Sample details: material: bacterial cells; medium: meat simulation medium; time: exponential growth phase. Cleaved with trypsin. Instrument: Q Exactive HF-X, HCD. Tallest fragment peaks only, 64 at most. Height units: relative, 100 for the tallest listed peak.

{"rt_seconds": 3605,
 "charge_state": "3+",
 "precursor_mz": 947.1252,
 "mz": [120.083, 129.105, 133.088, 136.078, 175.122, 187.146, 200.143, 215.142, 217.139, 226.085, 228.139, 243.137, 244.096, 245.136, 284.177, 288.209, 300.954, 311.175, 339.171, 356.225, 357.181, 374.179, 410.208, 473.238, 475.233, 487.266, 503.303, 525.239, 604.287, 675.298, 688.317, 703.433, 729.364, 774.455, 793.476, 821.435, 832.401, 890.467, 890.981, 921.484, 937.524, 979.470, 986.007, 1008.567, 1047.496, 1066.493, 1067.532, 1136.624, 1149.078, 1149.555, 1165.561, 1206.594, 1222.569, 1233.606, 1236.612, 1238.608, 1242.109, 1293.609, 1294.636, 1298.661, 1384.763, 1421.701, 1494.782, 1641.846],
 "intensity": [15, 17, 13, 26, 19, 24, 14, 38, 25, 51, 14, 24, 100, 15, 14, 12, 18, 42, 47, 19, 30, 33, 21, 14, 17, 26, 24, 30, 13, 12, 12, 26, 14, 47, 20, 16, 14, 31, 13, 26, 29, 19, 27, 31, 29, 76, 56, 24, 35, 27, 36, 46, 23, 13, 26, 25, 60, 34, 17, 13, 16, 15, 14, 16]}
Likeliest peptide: ENIADYYESIFDDKQAYASLSLQR (highly likely)
PTMs: none | Elemental formula: C126H187N31O44 | Share of listed intensity explained: 52% | Protein: Insulinase family protein (CKN69_12495, A0A5F0MDD5) | Species: Carnobacterium divergens | Neutral mass: 2838.354 Da | Order not shown by the fragments: E1-N2, S9-I10, D12-K14, S19-L20, S21-Q23
Annotation: immonium F 120.083; immonium Y 136.078; y1 175.122; internal NI-CO 200.143; b2-H2O 226.085; internal NI 228.139; b2 244.096; b3-H2O 339.171; b3 357.181; b4-H2O 410.208; y4 503.303; b5-H2O 525.239; b6-H2O 688.317; y6 703.433; y7 774.455; y14++ 821.435; y16++ 921.484; y8 937.524; y17++ 986.007; y9 1008.567; y18++ 1067.532; y10 1136.624; y19++ 1149.078; y20++ 1206.594; y21-NH3++ 1233.606; y21++ 1242.109; y22++ 1298.661; y13 1494.782; y14 1641.846